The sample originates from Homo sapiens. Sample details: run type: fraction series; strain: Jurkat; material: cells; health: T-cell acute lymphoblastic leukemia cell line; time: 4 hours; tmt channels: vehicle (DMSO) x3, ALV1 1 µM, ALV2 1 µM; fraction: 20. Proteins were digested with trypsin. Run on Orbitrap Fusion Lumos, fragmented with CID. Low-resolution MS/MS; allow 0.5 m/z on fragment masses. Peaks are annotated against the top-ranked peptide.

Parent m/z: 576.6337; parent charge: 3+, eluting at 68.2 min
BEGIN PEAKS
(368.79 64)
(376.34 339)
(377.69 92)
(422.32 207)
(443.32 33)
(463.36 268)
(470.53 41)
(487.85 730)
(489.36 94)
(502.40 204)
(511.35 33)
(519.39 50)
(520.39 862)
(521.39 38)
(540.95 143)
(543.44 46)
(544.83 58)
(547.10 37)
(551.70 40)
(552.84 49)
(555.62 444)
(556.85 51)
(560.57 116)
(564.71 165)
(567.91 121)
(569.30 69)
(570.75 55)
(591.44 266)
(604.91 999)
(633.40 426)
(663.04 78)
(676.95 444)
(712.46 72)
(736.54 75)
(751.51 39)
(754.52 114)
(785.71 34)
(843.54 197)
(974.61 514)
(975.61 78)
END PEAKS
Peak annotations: 376.34 y1+ +K[TMT6plex] | 463.36 y2+ +S | 520.39 y3+ +G | 591.44 y4+ +A | 754.52 y5+ +Y | 377.69 y5++ | 443.32 y6++ +M | 712.46 b4+ | 843.54 b5+ +M | 422.32 b5++ | 974.61 b6+ +M | 487.85 b6++ | 569.30 b7++ +Y | 604.91 b8++ +A | 633.40 b9++ +G | 676.95 b10++ +S | 502.40 y3-H2O+ | 368.79 y5-H2O++ | 560.57 b7-H2O++ | 521.39 y3+ 13C | 975.61 b6+ 13C
Best match: [TMT6plex]-PEQQMMYAGSK[TMT6plex] (confidence 0.99)
Modified residues: a TMT 6/10/11-plex tag on the N-terminus and a TMT 6/10/11-plex tag on K11; Mass error: +0.3 ppm; Matched intensity: 79%; Measured neutral mass: 1726.879 Da